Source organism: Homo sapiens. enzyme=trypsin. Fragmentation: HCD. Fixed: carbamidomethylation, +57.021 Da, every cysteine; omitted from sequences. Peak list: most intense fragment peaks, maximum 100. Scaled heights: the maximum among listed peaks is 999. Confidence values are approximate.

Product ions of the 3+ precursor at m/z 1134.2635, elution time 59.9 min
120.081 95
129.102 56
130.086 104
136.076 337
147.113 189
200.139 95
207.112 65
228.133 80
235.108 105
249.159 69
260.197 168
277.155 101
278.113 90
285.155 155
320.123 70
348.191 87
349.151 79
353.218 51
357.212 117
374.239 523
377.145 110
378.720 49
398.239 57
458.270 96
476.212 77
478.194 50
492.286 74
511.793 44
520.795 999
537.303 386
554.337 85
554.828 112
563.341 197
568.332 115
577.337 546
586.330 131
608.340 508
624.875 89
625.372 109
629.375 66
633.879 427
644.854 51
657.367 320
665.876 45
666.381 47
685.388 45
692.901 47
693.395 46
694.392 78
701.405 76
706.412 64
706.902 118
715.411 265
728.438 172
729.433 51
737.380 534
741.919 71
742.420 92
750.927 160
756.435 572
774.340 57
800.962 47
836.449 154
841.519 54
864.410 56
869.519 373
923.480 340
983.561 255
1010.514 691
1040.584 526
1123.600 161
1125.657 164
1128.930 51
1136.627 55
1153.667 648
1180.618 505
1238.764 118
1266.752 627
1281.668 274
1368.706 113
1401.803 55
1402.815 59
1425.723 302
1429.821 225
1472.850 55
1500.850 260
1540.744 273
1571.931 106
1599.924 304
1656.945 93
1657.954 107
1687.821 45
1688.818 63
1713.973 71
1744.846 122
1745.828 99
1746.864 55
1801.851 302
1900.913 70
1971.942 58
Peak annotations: 120.081 is imm. F; 129.102 is y1-H2O; 130.086 is y1-NH3; 136.076 is imm. Y; 147.113 is y1; 200.139 is internal-LN-CO; 207.112 is internal-YA-CO; 228.133 is internal-LN; 235.108 is internal-YA; 249.159 is internal-LY-CO; 260.197 is y2; 277.155 is internal-LY; 278.113 is internal-YN; 285.155 is b6-NH3++; 320.123 is internal-GFD; 348.191 is internal-LYA; 349.151 is internal-AYN; 357.212 is y3-NH3; 374.239 is y3; 377.145 is internal-GGFD; 378.720 is b8++; 398.239 is internal-AVLN; 458.270 is b4; 478.194 is internal-EAYN; 492.286 is b10++; 511.793 is b11-H2O++; 520.795 is b11++; 537.303 is y4; 568.332 is b12-H2O++; 577.337 is b12++; 586.330 is b6; 608.340 is y5; 624.875 is b13-H2O++; 625.372 is b13-NH3++; 629.375 is a7; 633.879 is b13++; 657.367 is b7; 706.412 is b14-H2O++; 706.902 is b14-NH3++; 715.411 is b14++; 728.438 is a8; 737.380 is y6; 741.919 is b15-H2O++; 742.420 is b15-NH3++; 750.927 is b15++; 756.435 is b8; 836.449 is y7; 841.519 is a9; 864.410 is y17-NH3++; 869.519 is b9; 923.480 is y8; 983.561 is b10; 1010.514 is y9; 1040.584 is b11; 1123.600 is y10; 1153.667 is b12; 1180.618 is y11; 1238.764 is a13; 1266.752 is b13; 1281.668 is y12; 1368.706 is y13; 1425.723 is y14; 1429.821 is b14; 1472.850 is a15; 1500.850 is b15; 1540.744 is y15; 1571.931 is a16; 1599.924 is b16; 1656.945 is b17; 1657.954 is b17 isotope; 1687.821 is y16; 1688.818 is y16 isotope; 1713.973 is b18; 1744.846 is y17; 1801.851 is y18; 1900.913 is y19
Proposed peptide: RSTLGAAVLNGLLYAVGGFDGSTGLSSVEAYNIK, almost certain, 99%
Modifications: none; Calculated monoisotopic mass: 3399.7674 Da; Precursor mass error: +0.4 ppm; Share of listed intensity explained: 90%; Backbone bonds with an ion: 29 of 33; Source protein: Kelch-like protein 2 (KLHL2, O95198); Protein positions: 390-423; Residues whose order the peaks leave open: R1-L4, G5-A6